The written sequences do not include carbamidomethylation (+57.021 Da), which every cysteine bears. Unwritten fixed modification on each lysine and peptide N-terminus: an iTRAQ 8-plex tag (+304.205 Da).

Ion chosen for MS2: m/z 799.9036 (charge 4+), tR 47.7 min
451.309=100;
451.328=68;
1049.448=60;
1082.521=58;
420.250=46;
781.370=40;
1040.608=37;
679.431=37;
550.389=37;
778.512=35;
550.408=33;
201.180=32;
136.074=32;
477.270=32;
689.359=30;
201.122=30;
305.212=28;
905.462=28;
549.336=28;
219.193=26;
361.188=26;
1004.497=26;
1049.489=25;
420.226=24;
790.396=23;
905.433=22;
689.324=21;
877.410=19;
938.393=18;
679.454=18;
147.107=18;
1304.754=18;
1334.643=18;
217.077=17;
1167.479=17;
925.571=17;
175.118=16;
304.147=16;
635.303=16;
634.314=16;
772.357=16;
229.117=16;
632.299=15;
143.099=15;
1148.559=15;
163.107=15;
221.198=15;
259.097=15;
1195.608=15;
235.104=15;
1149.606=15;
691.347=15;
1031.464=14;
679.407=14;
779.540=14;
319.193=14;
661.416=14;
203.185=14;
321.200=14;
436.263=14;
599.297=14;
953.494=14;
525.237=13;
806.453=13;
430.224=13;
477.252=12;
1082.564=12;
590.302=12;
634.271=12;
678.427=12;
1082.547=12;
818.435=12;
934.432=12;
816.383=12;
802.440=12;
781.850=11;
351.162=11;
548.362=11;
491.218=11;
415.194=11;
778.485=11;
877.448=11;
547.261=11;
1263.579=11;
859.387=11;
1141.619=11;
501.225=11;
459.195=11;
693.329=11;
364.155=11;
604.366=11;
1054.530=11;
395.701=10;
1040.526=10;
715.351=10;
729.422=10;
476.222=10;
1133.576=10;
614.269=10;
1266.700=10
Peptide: N[+0.9840]GPDTSGDVDANLSLMYTN[+0.9840]FVEVK
Assignment confidence: 65%
Other contenders: N[+0.9840]GPDTSGDVDANLSLMYTNFVEVK picked at isotope +1, 25%
A deamidated peptide is hard to tell from a heavier isotope of the unmodified one.
Annotation (first sequence): {"1040.608": "y6", "679.431": "y3", "550.389": "y2", "136.074": "imm(Y)", "305.212": "tag ion", "1049.489": "b8", "790.396": "b5", "877.410": "b6", "925.571": "y5", "1148.559": "b9", "1195.608": "y19-NH3²⁺", "1031.464": "b8-H2O", "661.416": "y3-H2O", "477.252": "b2", "818.435": "y11²⁺", "934.432": "b7", "778.485": "y4", "1263.579": "b10", "1141.619": "y7"}

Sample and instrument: The specimen is from Arachis hypogaea. The sample: run type: fraction series; material: shell; extract: high-pH reversed-phase peptide fraction; itraq channels: mixed treatment conditions. Protease for the digest: trypsin. Recorded on TripleTOF 5600.